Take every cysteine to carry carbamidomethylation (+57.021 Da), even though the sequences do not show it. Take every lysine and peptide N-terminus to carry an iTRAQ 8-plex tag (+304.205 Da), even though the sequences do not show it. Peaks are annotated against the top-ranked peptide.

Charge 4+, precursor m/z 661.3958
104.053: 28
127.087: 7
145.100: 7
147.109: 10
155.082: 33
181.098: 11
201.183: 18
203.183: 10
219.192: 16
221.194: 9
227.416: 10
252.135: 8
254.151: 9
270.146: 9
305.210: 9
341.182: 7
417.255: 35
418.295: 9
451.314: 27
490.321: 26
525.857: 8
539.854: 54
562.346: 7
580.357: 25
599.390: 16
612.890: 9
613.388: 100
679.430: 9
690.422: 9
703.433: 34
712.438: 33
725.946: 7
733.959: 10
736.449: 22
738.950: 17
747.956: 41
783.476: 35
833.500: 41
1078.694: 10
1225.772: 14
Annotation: immonium M 104.05, internal-PG-CO 127.09, internal-PG 155.08, internal-PTA-H2O 252.14, internal-PGV 254.15, internal-PTA 270.15, intact tag 305.21, internal-PTAA 341.18, y5++ 417.26, b1+ 418.30, y1+ 451.31, b3++ 490.32, b4++ 539.85, y2-H2O+ 562.35, y2+ 580.36, b5++ 613.39, y3+ 679.43, b7-H2O++ 703.43, b7++ 712.44, y4+ 736.45, b8-H2O++ 738.95, b8++ 747.96, b9++ 783.48, y5+ 833.50, b4+ 1078.69, b5+ 1225.77
ID: LKEVFPTAALMPGVEK
ID confidence: 0.99
Also possible: none
Chemical formula: C101[13C]21H204N27[15N]3O31S
Share of listed intensity explained: 81%
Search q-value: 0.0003
Observed mass: 2641.554 Da

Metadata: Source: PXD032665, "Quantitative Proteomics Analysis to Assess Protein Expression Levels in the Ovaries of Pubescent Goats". organism=Capra hircus. Conditions of this sample: strain: Anhui white goat; material: ovary; itraq mix: prepubertal and pubertal ovaries. Proteolytic enzyme: trypsin. Instrument = Q Exactive HF.